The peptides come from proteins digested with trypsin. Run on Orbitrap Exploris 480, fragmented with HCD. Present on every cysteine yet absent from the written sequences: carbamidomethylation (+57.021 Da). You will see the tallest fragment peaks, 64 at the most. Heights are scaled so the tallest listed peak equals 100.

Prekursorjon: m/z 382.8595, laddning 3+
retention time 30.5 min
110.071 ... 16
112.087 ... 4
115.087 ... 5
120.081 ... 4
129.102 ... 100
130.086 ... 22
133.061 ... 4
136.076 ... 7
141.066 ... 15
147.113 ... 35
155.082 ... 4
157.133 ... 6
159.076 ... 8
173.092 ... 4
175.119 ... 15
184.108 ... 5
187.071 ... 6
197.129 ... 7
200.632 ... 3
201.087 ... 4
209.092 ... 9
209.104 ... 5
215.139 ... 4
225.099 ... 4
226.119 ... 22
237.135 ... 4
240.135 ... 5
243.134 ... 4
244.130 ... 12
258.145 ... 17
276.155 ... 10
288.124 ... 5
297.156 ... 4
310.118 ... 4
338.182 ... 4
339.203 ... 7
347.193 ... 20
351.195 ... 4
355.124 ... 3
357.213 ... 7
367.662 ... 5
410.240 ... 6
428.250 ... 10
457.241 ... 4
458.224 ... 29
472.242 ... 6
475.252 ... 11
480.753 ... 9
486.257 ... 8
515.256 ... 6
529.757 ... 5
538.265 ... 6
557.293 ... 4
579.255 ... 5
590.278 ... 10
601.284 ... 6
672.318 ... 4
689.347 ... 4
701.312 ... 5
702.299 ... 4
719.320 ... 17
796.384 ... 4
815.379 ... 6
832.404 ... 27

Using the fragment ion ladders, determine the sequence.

The neutral mass of the precursor (m/z 382.8595, 3+) is 1145.557 Da.

y series | from C-terminus | start H2O + H+ (19.018):
y1 147.113: +128.095 = K
y2 276.155: +129.042 = E
y3 347.193: +71.038 = A
y4 475.252: +128.059 = Q
y5 590.278: +115.026 = D
y6 719.320: +129.042 = E
y7 832.404: +113.084 = L/I
Beyond the last y ion, up to the whole peptide (MH+): 314.16 = a gap that could be K + W

The b series is read from the N-terminus and starts from a proton (1.007):
b? 187.071: +186.064 = a gap that could be W, or A + D, or E + G
b? 428.250: +241.179 = a gap that could be K + L/I
b? 557.293: +129.043 = E
b? 672.318: +115.025 = D

b 187.071 plus y 832.404 differs from the neutral mass plus two protons by 128.10 = K

So far the sequence reads {186.064}KLEDQAEK, with masses in place of the unread parts. L is written for L/I.

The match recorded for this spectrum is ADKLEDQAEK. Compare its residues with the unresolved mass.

186.064 = AD (calculated 186.064)
The peptide's calculated mass is 1145.556 Da.

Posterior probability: 99%
Assignments:
147.113: y1 +K
276.155: y2 +E
347.193: y3 +A
475.252: y4 +Q
590.278: y5 +D
719.320: y6 +E
832.404: y7 +L
480.753: y8^2 +K
538.265: y9^2 +D
187.071: b2 +AD
428.250: b4 +KL
557.293: b5 +E
672.318: b6 +D
129.102: y1-H2O
130.086: y1-NH3
258.145: y2-H2O
457.241: y4-H2O
458.224: y4-NH3
701.312: y6-H2O
702.299: y6-NH3
815.379: y7-NH3
472.242: y8-NH3^2
529.757: y9-NH3^2
297.156: b3-H2O
410.240: b4-H2O
159.076: a2
173.092: internal-AE-CO
201.087: internal-AE
215.139: internal-LE-CO
243.134: internal-LE
244.130: internal-DK
357.213: internal-DKL
486.257: internal-DKLE